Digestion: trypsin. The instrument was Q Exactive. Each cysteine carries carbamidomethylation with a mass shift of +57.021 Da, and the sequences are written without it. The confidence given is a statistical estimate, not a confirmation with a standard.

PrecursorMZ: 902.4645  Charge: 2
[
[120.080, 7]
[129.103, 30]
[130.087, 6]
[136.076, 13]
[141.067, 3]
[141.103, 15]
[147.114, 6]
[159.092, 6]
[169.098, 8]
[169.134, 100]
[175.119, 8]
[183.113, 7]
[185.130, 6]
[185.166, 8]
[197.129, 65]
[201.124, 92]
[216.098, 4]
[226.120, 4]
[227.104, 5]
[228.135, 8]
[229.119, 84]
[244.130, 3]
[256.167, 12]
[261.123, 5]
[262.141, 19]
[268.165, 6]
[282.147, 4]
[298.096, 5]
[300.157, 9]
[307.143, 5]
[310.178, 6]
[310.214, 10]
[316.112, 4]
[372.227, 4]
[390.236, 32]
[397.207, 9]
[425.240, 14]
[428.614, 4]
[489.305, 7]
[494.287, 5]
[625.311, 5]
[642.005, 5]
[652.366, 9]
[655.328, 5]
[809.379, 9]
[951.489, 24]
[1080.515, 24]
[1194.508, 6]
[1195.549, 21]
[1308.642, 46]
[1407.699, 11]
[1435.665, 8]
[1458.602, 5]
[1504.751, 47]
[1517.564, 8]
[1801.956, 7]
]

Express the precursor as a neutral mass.
Multiplying (m/z − 1.00728) by 2 gives a neutral mass of 1802.914 Da.

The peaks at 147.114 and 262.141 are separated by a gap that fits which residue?
Subtraction gives 115.027, which matches the residue mass of aspartate (D) (115.027).

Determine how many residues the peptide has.
16 amino acid residues.

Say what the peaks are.
y1 (147.114) | y2 (262.141) | y3 (390.236) | y4 (489.305) | y5 (652.366) | y8 (951.489) | y9 (1080.515) | y10 (1195.549) | y11 (1308.642) | y12 (1407.699) | y13 (1504.751) | b2 (229.119) | b3 (300.157) | b4 (397.207) | y1-H2O (129.103) | y1-NH3 (130.087) | y2-H2O (244.130) | y3-H2O (372.227) | b3-H2O (282.147) | a2 (201.124) | AP-CO internal (141.103) | AP internal (169.098) | PV-CO internal (169.134) | LA internal (185.130) | PV internal (197.129) | APV internal (268.165) | PVL internal (310.214) | DEA internal (316.112) | PVLD internal (425.240) | Imm-Y (136.076)

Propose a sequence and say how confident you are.
DLAPVLDEANNYVKDK
Chance of being right: 0.99

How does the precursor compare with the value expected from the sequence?
The calculated m/z is 902.4598, so the error is +5.2 ppm.